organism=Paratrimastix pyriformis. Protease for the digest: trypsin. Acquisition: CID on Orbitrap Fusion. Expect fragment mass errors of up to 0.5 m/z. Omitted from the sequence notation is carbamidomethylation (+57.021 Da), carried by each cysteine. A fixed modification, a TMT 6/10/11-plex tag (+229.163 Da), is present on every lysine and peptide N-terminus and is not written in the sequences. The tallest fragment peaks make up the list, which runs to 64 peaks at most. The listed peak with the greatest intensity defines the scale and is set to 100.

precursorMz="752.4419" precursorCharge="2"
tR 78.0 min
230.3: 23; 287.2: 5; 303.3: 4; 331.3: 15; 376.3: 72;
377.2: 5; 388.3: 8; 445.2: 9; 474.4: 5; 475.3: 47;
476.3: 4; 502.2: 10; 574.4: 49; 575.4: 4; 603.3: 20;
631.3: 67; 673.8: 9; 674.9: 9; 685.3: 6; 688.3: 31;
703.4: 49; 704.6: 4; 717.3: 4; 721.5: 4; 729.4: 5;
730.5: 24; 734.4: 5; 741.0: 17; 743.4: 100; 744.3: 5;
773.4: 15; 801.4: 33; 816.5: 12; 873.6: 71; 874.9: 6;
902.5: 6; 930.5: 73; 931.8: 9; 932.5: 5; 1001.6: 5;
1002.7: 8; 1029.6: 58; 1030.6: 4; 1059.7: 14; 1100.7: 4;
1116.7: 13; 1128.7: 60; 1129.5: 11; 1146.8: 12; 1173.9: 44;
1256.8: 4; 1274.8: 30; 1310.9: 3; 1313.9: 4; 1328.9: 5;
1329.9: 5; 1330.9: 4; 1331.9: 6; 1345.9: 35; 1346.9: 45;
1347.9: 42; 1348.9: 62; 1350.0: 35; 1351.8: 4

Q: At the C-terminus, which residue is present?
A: Lysine (K)

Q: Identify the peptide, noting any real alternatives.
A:
1. TGGGEGIEVVK | 99%

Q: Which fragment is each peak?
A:
a1	303.3
b1	331.3
y1	376.3
y1 isotope	377.2
b2	388.3
b3	445.2
a4	474.4
y2	475.3
y2 isotope	476.3
b4	502.2
y3	574.4
y3 isotope	575.4
a5	603.3
b5	631.3
b6	688.3
y4	703.4
precursor-H2O++	743.4
a7	773.4
b7	801.4
y5	816.5
y6	873.6
a8	902.5
b8	930.5
a9	1001.6
y7	1002.7
b9	1029.6
b9 isotope	1030.6
y8	1059.7
a10	1100.7
y9	1116.7
b10	1128.7
b10 isotope	1129.5